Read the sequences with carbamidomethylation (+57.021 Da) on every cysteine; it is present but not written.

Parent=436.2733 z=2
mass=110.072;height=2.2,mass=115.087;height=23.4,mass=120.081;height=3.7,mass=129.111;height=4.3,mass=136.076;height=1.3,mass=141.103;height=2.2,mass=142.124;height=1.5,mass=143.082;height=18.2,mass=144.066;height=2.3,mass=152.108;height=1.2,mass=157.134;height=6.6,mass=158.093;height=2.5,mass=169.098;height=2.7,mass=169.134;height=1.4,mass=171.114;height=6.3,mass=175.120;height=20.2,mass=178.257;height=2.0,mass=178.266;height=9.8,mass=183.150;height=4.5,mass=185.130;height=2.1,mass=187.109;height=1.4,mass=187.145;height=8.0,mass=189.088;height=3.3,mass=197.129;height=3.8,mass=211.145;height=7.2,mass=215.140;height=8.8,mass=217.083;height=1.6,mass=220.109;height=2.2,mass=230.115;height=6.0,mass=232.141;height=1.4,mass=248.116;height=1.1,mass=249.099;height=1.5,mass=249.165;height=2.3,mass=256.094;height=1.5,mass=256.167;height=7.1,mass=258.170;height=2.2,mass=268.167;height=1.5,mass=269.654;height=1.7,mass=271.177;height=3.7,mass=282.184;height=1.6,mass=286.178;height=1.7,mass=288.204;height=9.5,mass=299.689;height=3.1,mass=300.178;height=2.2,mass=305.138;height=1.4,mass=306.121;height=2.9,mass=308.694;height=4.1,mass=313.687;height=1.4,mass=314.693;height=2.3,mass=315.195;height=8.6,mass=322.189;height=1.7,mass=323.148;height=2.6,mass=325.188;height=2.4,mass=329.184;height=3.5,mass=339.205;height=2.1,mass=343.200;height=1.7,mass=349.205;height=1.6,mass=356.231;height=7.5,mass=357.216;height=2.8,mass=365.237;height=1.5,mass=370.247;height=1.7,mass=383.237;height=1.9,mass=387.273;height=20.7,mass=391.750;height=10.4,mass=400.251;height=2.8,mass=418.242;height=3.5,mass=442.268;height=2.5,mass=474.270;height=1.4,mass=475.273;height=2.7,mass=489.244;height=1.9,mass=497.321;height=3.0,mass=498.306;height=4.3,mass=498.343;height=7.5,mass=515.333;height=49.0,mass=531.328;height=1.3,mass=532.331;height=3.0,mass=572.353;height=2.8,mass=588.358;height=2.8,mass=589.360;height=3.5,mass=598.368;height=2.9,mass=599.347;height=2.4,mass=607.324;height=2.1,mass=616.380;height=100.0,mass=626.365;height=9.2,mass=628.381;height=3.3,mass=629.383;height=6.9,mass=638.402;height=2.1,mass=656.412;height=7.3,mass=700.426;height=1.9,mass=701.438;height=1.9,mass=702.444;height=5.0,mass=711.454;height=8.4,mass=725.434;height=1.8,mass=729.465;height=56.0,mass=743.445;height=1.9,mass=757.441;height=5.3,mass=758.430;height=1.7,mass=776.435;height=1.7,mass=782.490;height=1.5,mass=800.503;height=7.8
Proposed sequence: AALTQVIR
Estimated probability: 99%
PTMs: none
Elemental formula: C38H70N12O11
Monoisotopic mass: 870.5287 Da
Explained intensity: 70%
Bonds covered: 7 of 7
Protein: Probable branched-chain-amino-acid aminotransferase (RHE_CH01953, Q2K8U7)
Species: Rhizobium etli
Neutral mass: 870.532 Da
Residues whose order the peaks leave open: none
Matched peaks: 616.38 [y(5)], 729.47 [y(6)], 515.33 [y(4)], 115.09 [a(2)], 387.27 [y(3)], 175.12 [y(1)], 143.08 [b(2)], 391.75 [y(7)-H2O²⁺], 288.20 [y(2)], 215.14 [internal-LT], 711.45 [y(6)-H2O], 187.15 [internal-LT-CO], 800.50 [y(7)], 356.23 [y(6)-H2O²⁺], 256.17 [b(3)], 157.13 [internal-AL-CO], 230.12 [internal-TQ], 498.31 [y(4)-NH3], 308.69 [y(5)²⁺], 197.13 [internal-LT-H2O], 271.18 [y(2)-NH3], 329.18 [internal-TQV], 299.69 [y(5)-H2O²⁺], 497.32 [y(4)-H2O], 598.37 [y(5)-H2O], 357.22 [b(4)], 442.27 [internal-LTQV], 158.09 [y(1)-NH3], 325.19 [internal-LTQ-H2O], 300.18 [y(5)-NH3²⁺], 258.17 [y(4)²⁺], 185.13 [internal-AL], 339.21 [b(4)-H2O], 343.20 [internal-LTQ], 286.18 [internal-ALT], 370.25 [y(3)-NH3], 782.49 [y(7)-H2O], 268.17 [internal-ALT-H2O], 365.24 [y(6)²⁺]

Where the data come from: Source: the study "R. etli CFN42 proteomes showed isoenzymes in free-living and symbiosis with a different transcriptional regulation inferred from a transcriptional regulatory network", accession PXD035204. Organism: Rhizobium etli CFN 42. The peptides result from digestion with trypsin. Spectra from LTQ, fragmentation method HCD.